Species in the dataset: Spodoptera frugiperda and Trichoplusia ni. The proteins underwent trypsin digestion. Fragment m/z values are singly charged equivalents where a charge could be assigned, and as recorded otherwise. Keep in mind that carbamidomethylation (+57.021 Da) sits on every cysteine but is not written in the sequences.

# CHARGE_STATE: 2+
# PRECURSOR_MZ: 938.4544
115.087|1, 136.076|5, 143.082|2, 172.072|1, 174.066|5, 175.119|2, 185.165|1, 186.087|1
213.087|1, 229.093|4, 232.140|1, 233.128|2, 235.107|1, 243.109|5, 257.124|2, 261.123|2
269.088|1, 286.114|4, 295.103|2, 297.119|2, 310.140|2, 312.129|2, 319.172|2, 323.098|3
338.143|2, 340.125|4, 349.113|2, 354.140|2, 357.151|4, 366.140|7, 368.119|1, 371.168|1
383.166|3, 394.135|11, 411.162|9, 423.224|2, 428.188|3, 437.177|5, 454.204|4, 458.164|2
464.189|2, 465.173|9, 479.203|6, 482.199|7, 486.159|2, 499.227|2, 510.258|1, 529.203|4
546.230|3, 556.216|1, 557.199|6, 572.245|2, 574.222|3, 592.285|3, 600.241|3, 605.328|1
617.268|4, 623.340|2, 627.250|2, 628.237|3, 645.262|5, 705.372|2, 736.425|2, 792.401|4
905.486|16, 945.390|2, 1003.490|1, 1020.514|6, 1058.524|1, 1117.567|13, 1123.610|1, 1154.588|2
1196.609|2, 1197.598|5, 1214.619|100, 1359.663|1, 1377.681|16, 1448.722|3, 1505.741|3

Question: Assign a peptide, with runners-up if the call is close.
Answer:
1. AANNGAYPPDLSLICSGR (very strong, 99%)

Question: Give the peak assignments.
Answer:
y1: 175.12
y2: 232.14
y3: 319.17
y4: 479.20
y5: 592.29
y6: 705.37
y7: 792.40
y8: 905.49
y9: 1020.51
y10: 1117.57
y11: 1214.62
y12: 1377.68
y13: 1448.72
y14: 1505.74
b2: 143.08
b3: 257.12
b4: 371.17
b5: 428.19
b6: 499.23
y9-NH3: 1003.49
y11-H2O: 1196.61
y11-NH3: 1197.60
y12-H2O: 1359.66
b4-NH3: 354.14
b5-NH3: 411.16
b6-NH3: 482.20
b7-NH3: 645.26
a2: 115.09
internal NG: 172.07
internal AN: 186.09
internal PD: 213.09
internal NN: 229.09
internal YP-CO: 233.13
internal AY: 235.11
internal NGA: 243.11
internal YP: 261.12
internal NNG: 286.11
internal PPD: 310.14
internal ANNG: 357.15
internal PPDL: 423.22
internal PPDLS: 510.26
internal PPDLSL: 623.34
immonium Y: 136.08

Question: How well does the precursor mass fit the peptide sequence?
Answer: The calculated m/z equals 938.4545; accordingly, the error equals -0.1 ppm.

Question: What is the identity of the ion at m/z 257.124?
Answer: mz=257.124; ion=b3; description=the first 3 residues (AAN), charge 1+

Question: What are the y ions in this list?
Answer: y1, y2, y3, y4, y5, y6, y7, y8, y9, y10, y11, y12, y13 and y14.